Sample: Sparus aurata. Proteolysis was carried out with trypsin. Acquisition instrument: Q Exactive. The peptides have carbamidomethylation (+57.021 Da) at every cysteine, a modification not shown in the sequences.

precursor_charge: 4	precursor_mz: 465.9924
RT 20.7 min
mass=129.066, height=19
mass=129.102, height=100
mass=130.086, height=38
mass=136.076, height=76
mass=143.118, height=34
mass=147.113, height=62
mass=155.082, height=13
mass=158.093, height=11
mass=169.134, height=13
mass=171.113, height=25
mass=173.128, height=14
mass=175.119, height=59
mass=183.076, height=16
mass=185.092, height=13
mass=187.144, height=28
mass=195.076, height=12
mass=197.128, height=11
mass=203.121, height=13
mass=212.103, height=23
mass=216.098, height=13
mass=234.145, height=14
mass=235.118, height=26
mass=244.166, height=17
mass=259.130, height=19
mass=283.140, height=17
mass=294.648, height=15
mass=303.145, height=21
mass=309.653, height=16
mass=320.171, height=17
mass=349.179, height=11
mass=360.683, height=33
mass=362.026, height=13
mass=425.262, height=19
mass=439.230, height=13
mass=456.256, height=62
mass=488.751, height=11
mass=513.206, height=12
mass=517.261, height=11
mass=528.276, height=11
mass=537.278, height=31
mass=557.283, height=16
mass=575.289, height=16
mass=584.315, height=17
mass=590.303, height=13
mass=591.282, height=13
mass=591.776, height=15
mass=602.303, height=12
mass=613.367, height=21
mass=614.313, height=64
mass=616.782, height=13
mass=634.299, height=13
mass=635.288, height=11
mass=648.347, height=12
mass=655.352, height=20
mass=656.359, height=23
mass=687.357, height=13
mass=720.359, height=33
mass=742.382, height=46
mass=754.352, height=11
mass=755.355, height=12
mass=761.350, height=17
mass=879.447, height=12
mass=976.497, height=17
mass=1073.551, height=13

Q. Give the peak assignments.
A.
175.119 → y1
456.256 → y4
584.315 → y5
655.352 → y6
742.382 → y7
879.447 → y8
976.497 → y9
488.751 → y9++
1073.551 → y10
537.278 → y10++
309.653 → b6++
158.093 → y1-NH3
439.230 → y4-NH3
528.276 → y10-H2O++
171.113 → a2
283.140 → int PNA

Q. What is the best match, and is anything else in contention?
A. {"TPNAPHAVPPHSAQPPSR": 0.99}

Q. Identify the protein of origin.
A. Afadin, adherens junction formation factor (AFDN, A0A671V424), residues 1267 to 1284.

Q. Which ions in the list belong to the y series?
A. y1, y4, y5, y6, y7, y8, y9 and y10.